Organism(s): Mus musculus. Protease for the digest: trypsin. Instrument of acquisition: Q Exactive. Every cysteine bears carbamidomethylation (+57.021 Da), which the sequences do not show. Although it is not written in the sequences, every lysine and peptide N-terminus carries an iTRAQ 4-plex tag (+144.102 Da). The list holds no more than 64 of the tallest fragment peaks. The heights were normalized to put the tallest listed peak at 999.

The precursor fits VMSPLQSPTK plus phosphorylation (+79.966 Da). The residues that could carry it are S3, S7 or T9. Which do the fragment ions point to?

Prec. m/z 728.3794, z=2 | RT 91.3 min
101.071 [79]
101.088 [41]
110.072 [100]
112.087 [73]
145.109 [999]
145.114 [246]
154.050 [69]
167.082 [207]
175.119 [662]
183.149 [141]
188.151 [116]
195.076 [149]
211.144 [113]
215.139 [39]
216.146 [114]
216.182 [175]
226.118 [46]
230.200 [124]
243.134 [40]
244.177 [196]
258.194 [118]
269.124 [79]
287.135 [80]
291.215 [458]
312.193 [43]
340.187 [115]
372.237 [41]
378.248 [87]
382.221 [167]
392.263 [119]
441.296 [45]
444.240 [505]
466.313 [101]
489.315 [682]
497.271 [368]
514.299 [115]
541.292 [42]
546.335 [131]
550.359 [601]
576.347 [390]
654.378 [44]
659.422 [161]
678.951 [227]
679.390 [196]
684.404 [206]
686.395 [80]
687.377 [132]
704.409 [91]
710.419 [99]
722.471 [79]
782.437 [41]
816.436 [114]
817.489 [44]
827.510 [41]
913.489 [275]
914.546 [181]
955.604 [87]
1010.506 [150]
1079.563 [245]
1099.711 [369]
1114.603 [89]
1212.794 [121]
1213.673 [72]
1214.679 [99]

When tested against y(4) at 576.347, y(5) at 704.409 and y(7) at 914.546, the placement at S3 holds and the placement at S7 does not. A fit to y(3) at 489.315, y(4) at 576.347 and y(7) at 914.546 is obtained with S3 and not with T9. The modified residue is S3: VMS[+79.9663]PLQSPTK.

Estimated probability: 0.99
Marked peaks:
cleaved tag 145.109
y(3) 489.315
b(3)-98 444.240
y(1) 291.215
y(4) 576.347
parent-98(2+) 679.390
b(1) 244.177
y(7) 914.546
a(1) 216.182
y(5)-17 687.377
y(2) 392.263
y(5) 704.409
y(9)-98 1114.603
y(5)-18 686.395
immonium Q 101.071
y(6) 817.489
b(5)-98 654.378
b(4)-98 541.292
b(6)-98 782.437